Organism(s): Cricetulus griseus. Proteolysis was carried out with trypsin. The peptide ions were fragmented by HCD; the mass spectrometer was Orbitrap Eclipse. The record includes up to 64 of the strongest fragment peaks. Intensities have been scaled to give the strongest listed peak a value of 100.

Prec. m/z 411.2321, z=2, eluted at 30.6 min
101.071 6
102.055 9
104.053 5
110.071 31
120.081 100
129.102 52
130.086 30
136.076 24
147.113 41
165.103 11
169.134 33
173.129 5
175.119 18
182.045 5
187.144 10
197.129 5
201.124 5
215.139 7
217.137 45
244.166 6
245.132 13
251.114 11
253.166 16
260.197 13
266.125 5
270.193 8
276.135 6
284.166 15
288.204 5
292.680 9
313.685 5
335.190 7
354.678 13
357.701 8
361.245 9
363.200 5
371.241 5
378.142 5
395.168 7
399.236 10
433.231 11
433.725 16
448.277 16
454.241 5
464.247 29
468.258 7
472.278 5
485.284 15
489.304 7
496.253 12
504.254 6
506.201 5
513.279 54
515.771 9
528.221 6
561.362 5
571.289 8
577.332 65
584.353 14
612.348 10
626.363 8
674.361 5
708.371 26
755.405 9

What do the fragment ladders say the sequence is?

From precursor m/z 411.2321 and charge 2+, the neutral mass comes to 820.450 Da.

The y series is read from the C-terminus and starts from water plus a proton (19.018):
y1 175.119: +156.101 = R
y3 363.200: +188.081 = maybe G + M, or S + T; order not shown
y4 464.247: +101.047 = T
y5 577.332: +113.085 = L/I
y6 708.371: +131.039 = M
How far from the last y ion to MH+? 113.09 = L/I

From these steps alone: LMLT[gap 188.081]R. Mass does not tell L from I, so L stands for either.

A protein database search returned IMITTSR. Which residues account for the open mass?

TS weighs 188.080, for the gap of 188.081.
Peptide mass: 820.448 Da (calculated).

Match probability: 98%
Fragment matches:
mz,ion
104.053,imm. M
175.119,y1+
217.137,a2+
245.132,b2+
363.200,y3+
464.247,y4+
577.332,y5+
708.371,y6+
Apparently also in the isolation window: LRENVFQEHQTLK (4+), giving y1+ 147.113, y2+ 260.197, b2+ 270.193, y3+ 361.245, b3+ 399.236, y4+ 489.304, b4+ 513.279, b5+ 612.348, y5+ 626.363, y6+ 755.405